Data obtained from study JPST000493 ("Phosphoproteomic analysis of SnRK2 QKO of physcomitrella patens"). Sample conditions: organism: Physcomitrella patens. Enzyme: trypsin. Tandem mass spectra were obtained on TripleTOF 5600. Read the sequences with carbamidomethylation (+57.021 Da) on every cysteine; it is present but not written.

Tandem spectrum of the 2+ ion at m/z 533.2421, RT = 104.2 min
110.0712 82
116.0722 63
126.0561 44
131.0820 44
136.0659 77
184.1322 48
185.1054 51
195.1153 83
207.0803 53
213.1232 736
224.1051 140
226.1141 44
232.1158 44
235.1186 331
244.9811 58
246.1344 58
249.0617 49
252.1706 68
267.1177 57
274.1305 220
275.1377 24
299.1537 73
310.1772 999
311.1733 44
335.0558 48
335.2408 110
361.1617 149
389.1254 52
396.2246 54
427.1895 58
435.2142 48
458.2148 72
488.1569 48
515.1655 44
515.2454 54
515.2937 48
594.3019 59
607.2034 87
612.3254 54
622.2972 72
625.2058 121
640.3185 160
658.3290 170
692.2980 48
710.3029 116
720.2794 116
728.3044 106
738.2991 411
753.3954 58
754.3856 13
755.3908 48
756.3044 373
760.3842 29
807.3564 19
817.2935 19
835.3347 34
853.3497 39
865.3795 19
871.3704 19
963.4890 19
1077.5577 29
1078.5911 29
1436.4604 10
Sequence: unknown
Neutral mass: 1064.470 Da